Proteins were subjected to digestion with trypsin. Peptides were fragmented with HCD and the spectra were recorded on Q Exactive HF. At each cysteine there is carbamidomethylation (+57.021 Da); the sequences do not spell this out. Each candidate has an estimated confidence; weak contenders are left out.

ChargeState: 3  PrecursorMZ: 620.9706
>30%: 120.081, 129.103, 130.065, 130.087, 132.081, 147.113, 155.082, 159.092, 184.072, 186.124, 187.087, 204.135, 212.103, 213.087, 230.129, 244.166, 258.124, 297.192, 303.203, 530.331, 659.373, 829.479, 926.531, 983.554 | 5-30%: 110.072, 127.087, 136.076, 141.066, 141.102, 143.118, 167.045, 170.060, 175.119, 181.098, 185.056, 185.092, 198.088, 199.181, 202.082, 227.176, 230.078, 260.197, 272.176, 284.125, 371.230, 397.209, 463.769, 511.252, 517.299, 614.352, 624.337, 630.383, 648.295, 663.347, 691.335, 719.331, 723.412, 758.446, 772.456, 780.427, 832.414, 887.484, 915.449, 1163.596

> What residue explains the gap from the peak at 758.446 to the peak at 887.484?
A residue mass of 129.043, that of glutamate (E), matches the observed gap of 129.038.

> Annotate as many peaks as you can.
y1 +K 147.113, y2 +L 260.197, y4 +EQ 517.299, y5 +I 630.383, y6 +Q 758.446, y7 +E 887.484, y9 +EF 1163.596, b2 +ND 230.078, y1-18 129.103, y1-17 130.087, y3-17 371.230, a2 202.082, imm(F) 120.081

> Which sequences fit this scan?
NDPDAGKEFEQIEQLK
Assignment confidence: 99%
Looks chimeric with: AWGPGLEGGIVGK (2+), giving y2 204.135, b2 258.124, y3 303.203, y6 530.331, y7 659.373, y8 772.456, y9 829.479, y10 926.531, y11 983.554